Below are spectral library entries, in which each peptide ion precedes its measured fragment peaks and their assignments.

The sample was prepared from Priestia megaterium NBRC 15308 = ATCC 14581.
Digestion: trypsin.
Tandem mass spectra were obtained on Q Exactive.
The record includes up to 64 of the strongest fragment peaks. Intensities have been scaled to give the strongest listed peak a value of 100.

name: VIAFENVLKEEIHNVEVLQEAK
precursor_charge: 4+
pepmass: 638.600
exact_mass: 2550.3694
mz: [185.165, 186.124, 191.118, 200.139, 201.123, 213.159, 214.119, 218.150, 219.113, 226.082, 242.150, 244.093, 249.122, 251.150, 252.109, 258.108, 277.118, 297.156, 325.151, 327.203, 329.182, 343.161, 347.192, 348.155, 391.160, 442.228, 457.243, 458.224, 462.201, 475.250, 490.228, 500.273, 516.245, 533.272, 544.241, 561.266, 579.288, 588.335, 657.326, 674.349, 687.404, 692.370, 750.415, 751.390, 798.435, 816.446, 915.514, 963.522, 1012.530, 1029.556, 1060.534, 1166.617, 1173.616, 1191.632, 1310.677, 1424.718, 1519.772, 1523.783, 1537.789, 1635.845, 1652.832, 1665.878, 1778.962, 2121.076]
relInt: [100, 9, 43, 6, 4, 26, 9, 20, 20, 6, 9, 11, 6, 5, 7, 7, 9, 4, 8, 4, 13, 11, 8, 5, 8, 7, 4, 9, 4, 9, 4, 7, 6, 6, 4, 13, 4, 17, 5, 6, 14, 5, 4, 4, 6, 23, 18, 4, 4, 27, 7, 29, 12, 11, 7, 16, 5, 6, 8, 4, 12, 11, 13, 6]
ann: ["a2", "internal NV-CO", "internal AF-CO", "y2-H2O", "y2-NH3", "b2", "internal NV", "y2", "internal AF", "internal EN-H2O", "internal LQ", "internal EN", "internal FE-CO", "internal IH", "internal HN", "internal QE", "internal FE", null, "internal ENV-H2O", "internal NVL", "y3-H2O", "internal ENV", "y3", "internal AFE", "internal FEN", "internal NVEV", "y4-H2O", "y4-NH3", "internal AFEN", "y4", "internal FENV", "internal LKEE", null, null, null, null, null, "y5", "b6-NH3", "b6", "y6", null, null, null, "y7-H2O", "y7", "y8", null, "y9-NH3", "y9", null, "y10", null, null, null, null, "y13-H2O", null, "y13", null, null, "y14", "y15", null]
Match confidence: 99%

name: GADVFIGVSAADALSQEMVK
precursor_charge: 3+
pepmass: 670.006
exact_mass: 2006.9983
mz: [147.113, 155.118, 157.097, 159.076, 172.108, 183.113, 185.128, 187.071, 187.108, 199.071, 203.120, 212.103, 215.103, 216.098, 217.098, 219.149, 226.118, 230.113, 233.165, 240.135, 244.093, 246.181, 247.144, 258.109, 261.160, 287.211, 297.156, 298.138, 311.171, 312.156, 315.166, 318.181, 327.129, 343.161, 345.139, 361.024, 362.169, 372.121, 377.221, 389.147, 391.160, 398.166, 411.222, 416.179, 444.221, 445.206, 458.237, 462.234, 476.182, 488.258, 490.229, 506.264, 529.260, 558.293, 603.316, 616.307, 617.298, 634.322, 721.354, 834.438, 905.479, 1020.502, 1091.540, 1249.609]
relInt: [29, 6, 7, 22, 8, 8, 6, 12, 31, 7, 5, 5, 5, 24, 6, 12, 11, 7, 32, 5, 77, 16, 13, 21, 16, 7, 14, 8, 6, 6, 36, 16, 11, 17, 52, 10, 9, 6, 25, 7, 8, 9, 5, 5, 10, 6, 13, 9, 14, 8, 12, 16, 7, 5, 7, 6, 12, 12, 100, 39, 23, 24, 16, 14]
ann: ["y1", null, "internal GV", "internal SA", null, null, "internal AL", "internal AD", "internal VS", null, null, "internal SAA-H2O", "internal DV", "a3", null, "internal VF-CO", null, "internal SAA", "internal FI-CO", null, "b3", "y2", "internal VF", "internal QE", "internal FI", null, null, null, null, null, "a4", "internal FIG", "internal SQE-H2O", "b4", "internal SQE", null, "internal DVF", null, "y3", "internal QEM", null, null, null, null, null, null, null, "a5", "internal SQEM", "y4-H2O", "b5", "y4", null, null, "b6", "y5-H2O", "y5-NH3", "y5", "y6", "y7", "y8", "y9", "y10", "y12"]
Match confidence: 99%

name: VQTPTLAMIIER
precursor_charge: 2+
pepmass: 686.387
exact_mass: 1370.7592
mz: [115.086, 117.102, 120.081, 129.066, 129.102, 130.065, 130.087, 136.076, 147.113, 152.070, 159.091, 169.133, 170.059, 171.113, 173.128, 175.119, 181.096, 183.113, 184.108, 185.092, 185.165, 186.087, 193.097, 194.080, 199.107, 211.107, 212.102, 213.086, 217.137, 221.087, 228.134, 230.113, 238.119, 240.098, 250.118, 264.134, 282.144, 285.156, 290.112, 294.180, 304.161, 311.170, 312.155, 324.190, 329.181, 353.185, 355.069, 359.028, 361.026, 417.247, 432.233, 530.332, 531.305, 618.842, 661.371, 732.406, 845.488, 946.534, 956.507, 999.561, 1043.591, 1100.598, 1144.646, 1330.193]
relInt: [4, 56, 5, 9, 14, 27, 6, 26, 5, 9, 17, 17, 4, 14, 6, 50, 15, 7, 7, 5, 19, 7, 12, 30, 12, 64, 27, 17, 7, 4, 100, 8, 10, 16, 10, 6, 7, 5, 5, 5, 7, 7, 16, 15, 24, 4, 6, 25, 24, 16, 7, 17, 4, 6, 41, 74, 36, 31, 5, 5, 84, 9, 24, 4]
ann: [null, null, null, null, null, null, null, null, null, null, null, null, null, "internal TP-CO", null, "y1", "internal TP-H2O", null, null, null, null, null, null, null, "internal TP", "b2-NH3", "internal QT-H2O", null, null, null, "b2", "internal QT", null, null, null, null, null, null, null, null, "y2", "b3-H2O", "b3-NH3", null, "b3", null, null, null, null, "y3", null, "y4", null, null, "y5", "y6", "y7", "y8", null, null, "y9", null, "y10", null]
Match confidence: 99%

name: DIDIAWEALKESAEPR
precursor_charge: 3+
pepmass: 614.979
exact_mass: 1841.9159
mz: [129.102, 130.065, 130.086, 132.080, 133.061, 136.075, 141.102, 147.112, 155.081, 156.102, 157.133, 159.091, 170.060, 173.128, 175.119, 183.113, 184.096, 185.129, 185.164, 187.087, 201.123, 216.163, 226.118, 229.118, 230.128, 255.145, 258.124, 272.171, 300.155, 316.129, 344.145, 387.165, 455.233, 472.251, 500.245, 559.283, 565.292, 658.335, 670.318, 686.316, 688.326, 694.355, 816.420, 929.501, 1000.534, 1001.550, 1129.582, 1315.656, 1378.785]
relInt: [12, 3, 3, 3, 2, 5, 8, 3, 1, 10, 2, 13, 2, 3, 11, 6, 2, 2, 1, 4, 100, 1, 1, 23, 4, 4, 11, 56, 4, 3, 13, 7, 1, 1, 2, 11, 2, 2, 2, 1, 15, 2, 15, 7, 8, 2, 9, 1, 1]
ann: [null, null, null, null, null, null, null, null, null, null, "internal IA-CO", "imm(W)", null, null, "y1", null, null, "internal IA", null, null, "a2", null, null, "b2", "internal AW-CO", "y2-NH3", "internal AW", "y2", "internal DIA", "internal WE", "b3", "internal AWE", null, "y4", null, "y5", "y10++", "y11++", "y6-H2O", null, "y6", null, "y7", "y8", "y9", null, "y10", "y11", null]
Match confidence: 99%

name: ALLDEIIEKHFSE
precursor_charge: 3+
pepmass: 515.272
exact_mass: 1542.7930
mz: [110.072, 120.081, 129.066, 129.102, 130.050, 130.065, 130.086, 132.080, 136.075, 147.113, 148.060, 157.133, 159.091, 169.097, 175.119, 181.061, 183.113, 185.128, 187.108, 197.129, 199.072, 199.181, 201.123, 207.112, 215.138, 217.082, 227.174, 229.118, 231.124, 231.146, 235.092, 240.134, 243.134, 245.076, 257.139, 285.135, 312.154, 324.146, 330.167, 340.149, 358.161, 372.169, 395.207, 413.229, 443.252, 471.246, 490.277, 501.208, 519.219, 524.261, 542.275, 603.362, 629.305, 647.311, 655.354, 714.392, 732.403, 742.386, 758.343, 776.350, 847.419, 889.441, 960.512, 1123.820]
relInt: [11, 22, 2, 16, 2, 4, 3, 2, 9, 4, 7, 100, 3, 3, 6, 3, 12, 20, 7, 5, 2, 8, 12, 2, 10, 11, 5, 29, 32, 2, 5, 3, 4, 25, 5, 22, 3, 3, 4, 2, 35, 2, 2, 3, 4, 7, 7, 6, 17, 4, 2, 4, 4, 9, 9, 3, 2, 4, 3, 9, 4, 12, 4, 2]
ann: ["imm(H)", "imm(F)", null, null, "y1-H2O", null, null, null, null, null, "y1", "a2", null, null, null, null, null, "b2", null, null, null, "internal LL-CO", "internal LD-CO", null, "internal EI-CO", "y2-H2O", "internal LL", "internal LD", null, null, "y2", null, "internal EI", "internal DE", "internal HF-CO", "internal HF", null, null, null, "internal LDE-H2O", "internal LDE", null, null, "internal KHF", null, "internal LLDE", null, "y4-H2O", "y4", null, "b5", null, "y5-H2O", "y5", "b6", null, null, null, "y6-H2O", "y6", null, "y7", null, null]
Match confidence: 99%